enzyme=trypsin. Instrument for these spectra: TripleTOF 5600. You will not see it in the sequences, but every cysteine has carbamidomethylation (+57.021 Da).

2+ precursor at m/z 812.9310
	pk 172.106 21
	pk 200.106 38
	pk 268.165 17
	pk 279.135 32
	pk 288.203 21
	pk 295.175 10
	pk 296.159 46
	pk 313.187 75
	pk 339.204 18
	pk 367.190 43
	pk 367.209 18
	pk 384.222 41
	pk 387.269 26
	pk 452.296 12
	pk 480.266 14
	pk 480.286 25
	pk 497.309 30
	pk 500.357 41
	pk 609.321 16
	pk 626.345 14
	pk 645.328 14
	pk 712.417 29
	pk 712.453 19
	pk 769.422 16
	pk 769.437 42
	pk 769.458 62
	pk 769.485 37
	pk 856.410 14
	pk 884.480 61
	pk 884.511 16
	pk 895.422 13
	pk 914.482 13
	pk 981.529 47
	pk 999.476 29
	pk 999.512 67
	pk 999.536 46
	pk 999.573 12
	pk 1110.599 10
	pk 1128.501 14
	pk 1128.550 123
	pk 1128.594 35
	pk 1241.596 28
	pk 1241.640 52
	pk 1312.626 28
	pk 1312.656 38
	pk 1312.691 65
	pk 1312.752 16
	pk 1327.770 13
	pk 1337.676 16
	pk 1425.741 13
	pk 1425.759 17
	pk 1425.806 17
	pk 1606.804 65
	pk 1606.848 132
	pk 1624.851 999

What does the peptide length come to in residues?
Peptide length = 15 residues.

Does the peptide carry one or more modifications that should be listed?
No modification to report.

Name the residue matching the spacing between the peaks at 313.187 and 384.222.
The gap amounts to 71.035; the matching residue is alanine (A) at residue mass 71.037.

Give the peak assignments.
288.203: y2
387.269: y3
500.357: y4
769.458: y7
884.480: y8
999.512: y9
1128.550: y10
1241.640: y11
1312.691: y12
1425.759: y13
200.106: b2
313.187: b3
384.222: b4
497.309: b5
626.345: b6
856.410: b8
1337.676: b13
295.175: b3-H2O
296.159: b3-NH3
367.190: b4-NH3
480.286: b5-NH3
609.321: b6-NH3
895.422: b9-H2O
172.106: a2
1624.851: p

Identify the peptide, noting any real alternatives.
QAIALEDDGPDLVLR (99%)

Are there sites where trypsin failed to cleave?
The peptide contains none.